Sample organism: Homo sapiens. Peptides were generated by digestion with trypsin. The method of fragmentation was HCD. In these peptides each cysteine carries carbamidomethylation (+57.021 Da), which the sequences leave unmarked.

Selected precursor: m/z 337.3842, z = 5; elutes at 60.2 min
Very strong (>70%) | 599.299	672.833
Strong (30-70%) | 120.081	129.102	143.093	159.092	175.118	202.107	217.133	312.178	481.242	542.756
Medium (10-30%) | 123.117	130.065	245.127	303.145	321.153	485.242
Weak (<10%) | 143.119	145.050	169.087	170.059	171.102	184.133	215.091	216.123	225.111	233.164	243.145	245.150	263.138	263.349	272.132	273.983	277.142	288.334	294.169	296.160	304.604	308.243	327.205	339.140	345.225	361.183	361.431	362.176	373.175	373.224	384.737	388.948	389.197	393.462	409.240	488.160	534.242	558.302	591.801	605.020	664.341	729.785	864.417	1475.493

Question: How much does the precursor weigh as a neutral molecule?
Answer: 1681.885 Da, which is the difference m/z − 1.00728 multiplied by 5.

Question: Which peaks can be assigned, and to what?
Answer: y1 at 175.118 | y2 at 312.178 | y6 2+ at 485.242 | y7 2+ at 542.756 | y7 3+ at 362.176 | y8 2+ at 599.299 | y9 2+ at 672.833 | y10 3+ at 481.242 | y2-H2O at 294.169 | y7-NH3 2+ at 534.242 | internal-PF-CO at 217.133 | internal-PF at 245.127 | internal-KPF at 373.224 | Imm-F at 120.081 | Imm-W at 159.092

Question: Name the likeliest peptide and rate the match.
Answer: LKPFIDREWWHR
Probability correct: 99%

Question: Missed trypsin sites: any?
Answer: Uncut after R7; total 1.

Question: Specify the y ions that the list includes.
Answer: y1, y2, y6, y7, y8, y9 and y10.